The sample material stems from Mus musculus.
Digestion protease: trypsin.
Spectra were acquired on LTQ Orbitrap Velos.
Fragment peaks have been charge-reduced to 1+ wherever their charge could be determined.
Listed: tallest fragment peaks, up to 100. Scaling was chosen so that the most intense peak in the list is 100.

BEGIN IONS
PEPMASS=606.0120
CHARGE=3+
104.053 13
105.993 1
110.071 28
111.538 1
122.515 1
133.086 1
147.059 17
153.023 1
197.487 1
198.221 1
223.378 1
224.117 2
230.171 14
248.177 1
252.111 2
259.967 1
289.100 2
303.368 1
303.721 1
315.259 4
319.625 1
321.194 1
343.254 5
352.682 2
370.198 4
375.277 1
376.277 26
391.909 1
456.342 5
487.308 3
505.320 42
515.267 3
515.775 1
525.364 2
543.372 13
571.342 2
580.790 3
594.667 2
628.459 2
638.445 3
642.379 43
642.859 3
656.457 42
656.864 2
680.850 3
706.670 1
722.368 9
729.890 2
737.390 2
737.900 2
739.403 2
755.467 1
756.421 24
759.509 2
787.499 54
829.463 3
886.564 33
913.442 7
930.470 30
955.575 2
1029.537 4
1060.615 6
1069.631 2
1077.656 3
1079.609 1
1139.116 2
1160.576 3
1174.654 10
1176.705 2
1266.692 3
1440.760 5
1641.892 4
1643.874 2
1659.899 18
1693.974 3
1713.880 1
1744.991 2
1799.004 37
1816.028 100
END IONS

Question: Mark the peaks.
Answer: {"104.053": "imm. M", "110.071": "imm. H", "230.171": "tag ion", "252.111": "internal NH", "289.100": "internal C[Propionamide]N", "315.259": "a1", "343.254": "b1", "370.198": "y4-NH3++", "376.277": "y1", "456.342": "b2", "487.308": "y2-H2O", "505.320": "y2", "515.267": "y6++", "525.364": "b3-H2O", "543.372": "b3", "580.790": "y7++", "628.459": "a4", "638.445": "b4-H2O", "642.379": "y3", "656.457": "b4", "680.850": "y9++", "737.390": "y10++", "739.403": "y4-NH3", "756.421": "y4", "787.499": "b5", "886.564": "b6", "913.442": "y5-NH3", "930.470": "y5", "1029.537": "y6", "1060.615": "b7", "1160.576": "y7", "1174.654": "b8", "1440.760": "b10", "1816.028": "p"}

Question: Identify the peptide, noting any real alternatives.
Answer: [TMT6plex]-LLSLMVC[Propionamide]NHEK[TMT6plex] (99%)

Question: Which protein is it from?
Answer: Neurofibromin (Nf1, Q04690), residues 900 to 910.

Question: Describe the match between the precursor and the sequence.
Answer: The mass error is -0.6 ppm, as the calculated m/z is 606.0124.

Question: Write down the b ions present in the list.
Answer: b1, b2, b3, b4, b5, b6, b7, b8 and b10.

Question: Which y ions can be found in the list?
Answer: y1, y2, y3, y4, y5, y6, y7, y9 and y10.